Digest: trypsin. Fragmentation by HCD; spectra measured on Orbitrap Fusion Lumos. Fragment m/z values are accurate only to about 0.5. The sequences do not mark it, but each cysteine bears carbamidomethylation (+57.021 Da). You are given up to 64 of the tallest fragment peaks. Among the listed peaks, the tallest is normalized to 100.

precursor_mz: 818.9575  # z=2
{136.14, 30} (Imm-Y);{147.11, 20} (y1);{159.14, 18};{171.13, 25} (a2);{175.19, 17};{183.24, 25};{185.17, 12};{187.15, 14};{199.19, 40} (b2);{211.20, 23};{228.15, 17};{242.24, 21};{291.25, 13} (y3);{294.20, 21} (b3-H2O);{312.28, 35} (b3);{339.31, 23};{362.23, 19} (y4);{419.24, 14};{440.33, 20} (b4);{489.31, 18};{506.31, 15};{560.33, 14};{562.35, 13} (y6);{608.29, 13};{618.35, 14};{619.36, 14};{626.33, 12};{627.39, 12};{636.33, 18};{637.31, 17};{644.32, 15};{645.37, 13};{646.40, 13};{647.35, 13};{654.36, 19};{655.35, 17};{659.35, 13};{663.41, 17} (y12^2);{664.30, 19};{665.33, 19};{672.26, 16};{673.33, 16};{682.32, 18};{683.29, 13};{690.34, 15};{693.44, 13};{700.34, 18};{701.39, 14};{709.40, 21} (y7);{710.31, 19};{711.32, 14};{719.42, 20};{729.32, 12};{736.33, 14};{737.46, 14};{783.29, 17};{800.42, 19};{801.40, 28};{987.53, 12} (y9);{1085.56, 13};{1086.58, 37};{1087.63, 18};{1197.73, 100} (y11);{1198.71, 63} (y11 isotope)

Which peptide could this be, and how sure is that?
TPLKPLYDFTVAGSK - 0.99

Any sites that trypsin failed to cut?
It has none.